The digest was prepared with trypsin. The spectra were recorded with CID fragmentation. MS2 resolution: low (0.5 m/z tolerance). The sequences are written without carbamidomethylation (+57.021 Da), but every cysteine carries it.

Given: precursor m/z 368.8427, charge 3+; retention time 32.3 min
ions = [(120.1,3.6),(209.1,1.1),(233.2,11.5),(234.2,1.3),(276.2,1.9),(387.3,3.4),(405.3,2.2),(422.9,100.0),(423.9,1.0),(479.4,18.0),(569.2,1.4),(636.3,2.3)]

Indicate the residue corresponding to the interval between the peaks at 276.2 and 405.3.
The interval measures 129.1 and matches glutamate (E), residue mass 129.0.

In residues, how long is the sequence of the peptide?
Number of residues: 9.

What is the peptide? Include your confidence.
  FLAHCAEEK, 0.99

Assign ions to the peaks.
276.2 (y2), 405.3 (y3), 636.3 (y5), 422.9 (y7^2), 479.4 (y8^2), 233.2 (a2)

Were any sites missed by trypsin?
No.

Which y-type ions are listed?
y2, y3, y5, y7 and y8.

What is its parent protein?
Iron-containing redox enzyme family protein (B9G79_06940, A0A1Z3N7A0, Bdellovibrio bacteriovorus), residues 69 to 77.